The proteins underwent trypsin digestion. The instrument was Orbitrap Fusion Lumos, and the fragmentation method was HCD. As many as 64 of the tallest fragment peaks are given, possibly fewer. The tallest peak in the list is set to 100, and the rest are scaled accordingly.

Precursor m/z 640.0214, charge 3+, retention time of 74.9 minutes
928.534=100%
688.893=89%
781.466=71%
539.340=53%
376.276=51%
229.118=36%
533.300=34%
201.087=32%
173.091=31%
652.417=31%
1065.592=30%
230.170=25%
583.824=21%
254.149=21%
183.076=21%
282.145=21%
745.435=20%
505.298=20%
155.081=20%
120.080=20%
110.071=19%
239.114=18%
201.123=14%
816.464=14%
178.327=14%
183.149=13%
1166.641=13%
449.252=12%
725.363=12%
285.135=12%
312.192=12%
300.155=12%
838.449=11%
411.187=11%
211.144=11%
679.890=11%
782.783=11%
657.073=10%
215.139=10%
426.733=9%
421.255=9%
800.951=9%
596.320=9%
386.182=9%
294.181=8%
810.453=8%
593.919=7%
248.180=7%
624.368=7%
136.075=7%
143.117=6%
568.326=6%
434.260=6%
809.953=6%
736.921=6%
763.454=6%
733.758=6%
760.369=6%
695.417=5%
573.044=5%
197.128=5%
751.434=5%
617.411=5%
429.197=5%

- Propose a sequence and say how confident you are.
  #1 EAVELPLTHFELYK[+229.1629] (0.99)

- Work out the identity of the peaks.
  110.071 [H immonium], 120.080 [F immonium], 136.075 [Y immonium], 173.091 [a2], 183.076 [b2-H2O], 183.149 [internal LP-CO], 197.128 [internal LT-H2O], 201.087 [b2], 201.123 [internal VE-CO], 211.144 [internal LP], 215.139 [internal LT], 229.118 [internal VE], 230.170 [whole tag], 239.114 [internal TH], 282.145 [b3-H2O], 285.135 [internal HF], 294.181 [internal PLT-H2O], 300.155 [b3], 312.192 [internal PLT], 376.276 [y1], 386.182 [internal THF], 411.187 [b4-H2O], 429.197 [b4], 449.252 [internal PLTH], 533.300 [y6++], 539.340 [y2], 583.824 [y7++], 596.320 [internal PLTHF], 652.417 [y3], 679.890 [y9-H2O++], 688.893 [y9++], 725.363 [internal PLTHFE], 736.921 [y10-NH3++], 745.435 [y10++], 763.454 [y4-H2O], 781.466 [y4], 800.951 [y11-H2O++], 809.953 [y11++], 810.453 [y11++ 13C], 928.534 [y5], 1065.592 [y6], 1166.641 [y7]

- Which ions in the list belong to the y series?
  y1, y2, y3, y4, y5, y6, y7, y9, y10 and y11.

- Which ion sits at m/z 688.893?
  The peak at m/z 688.893 comes from y9++, that is, the last 9 residues (PLTHFELYK), charge 2+.

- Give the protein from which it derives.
  26S proteasome regulatory subunit 6B (PSMC4, P43686), residues 179 to 192.